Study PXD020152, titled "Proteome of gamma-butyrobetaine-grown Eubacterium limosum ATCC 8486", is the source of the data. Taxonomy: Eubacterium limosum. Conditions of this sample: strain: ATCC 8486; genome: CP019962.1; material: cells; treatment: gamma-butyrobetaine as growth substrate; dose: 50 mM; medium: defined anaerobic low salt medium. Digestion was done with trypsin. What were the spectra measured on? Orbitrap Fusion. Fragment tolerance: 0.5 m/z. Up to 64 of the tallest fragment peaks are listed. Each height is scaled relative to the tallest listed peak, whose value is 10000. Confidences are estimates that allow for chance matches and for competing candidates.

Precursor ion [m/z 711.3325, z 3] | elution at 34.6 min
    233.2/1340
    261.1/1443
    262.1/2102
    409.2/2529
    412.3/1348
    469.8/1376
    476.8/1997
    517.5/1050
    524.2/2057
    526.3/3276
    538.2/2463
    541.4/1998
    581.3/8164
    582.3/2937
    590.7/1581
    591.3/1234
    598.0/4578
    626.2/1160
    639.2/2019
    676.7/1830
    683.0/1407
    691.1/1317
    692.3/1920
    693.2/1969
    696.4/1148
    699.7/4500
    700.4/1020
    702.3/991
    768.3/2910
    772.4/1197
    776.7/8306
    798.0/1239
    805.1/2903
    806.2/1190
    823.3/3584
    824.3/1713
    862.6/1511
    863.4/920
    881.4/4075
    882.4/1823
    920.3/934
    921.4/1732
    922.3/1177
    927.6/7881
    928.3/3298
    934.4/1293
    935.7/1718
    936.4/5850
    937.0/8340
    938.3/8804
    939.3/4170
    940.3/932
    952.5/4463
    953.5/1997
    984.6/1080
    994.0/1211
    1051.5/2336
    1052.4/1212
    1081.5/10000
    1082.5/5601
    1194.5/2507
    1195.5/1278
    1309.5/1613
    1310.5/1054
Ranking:
1. FIGGYTELAELDNQGDFDK, 99%
Mods: none | Formula: C95H138N22O34 | Error: +0.5 ppm | Explained intensity: 75% | Bond coverage: 13 of 18 | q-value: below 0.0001 | Precursor neutral mass: 2130.976 Da | Order not shown by the fragments: F1-I2, G3-Y5, N13-Q14, D18-K19
Peak identities: a2 233.2; b2 261.1; y2 262.1; y3 409.2; y7++ 412.3; y8++ 469.8; b9++ 476.8; y4 524.2; y9++ 526.3; b5 538.2; b10++ 541.4; y5 581.3; y5 13C 582.3; y10++ 590.7; b11++ 598.0; y11++ 626.2; b6 639.2; y12++ 683.0; y6-NH3 692.3; b7 768.3; b14++ 776.7; y14++ 798.0; b15++ 805.1; y7 823.3; y7 13C 824.3; b16++ 862.6; b8 881.4; b8 13C 882.4; y8-H2O 920.3; y8-NH3 921.4; y8-NH3 13C 922.3; y17++ or b17++ 936.4; y8 938.3; y8 13C 939.3; b9 952.5; b9 13C 953.5; b18-H2O++ or y18-NH3++ 984.6; y9 1051.5; y9 13C 1052.4; b10 1081.5; b10 13C 1082.5; b11 1194.5; b11 13C 1195.5; b12 1309.5; b12 13C 1310.5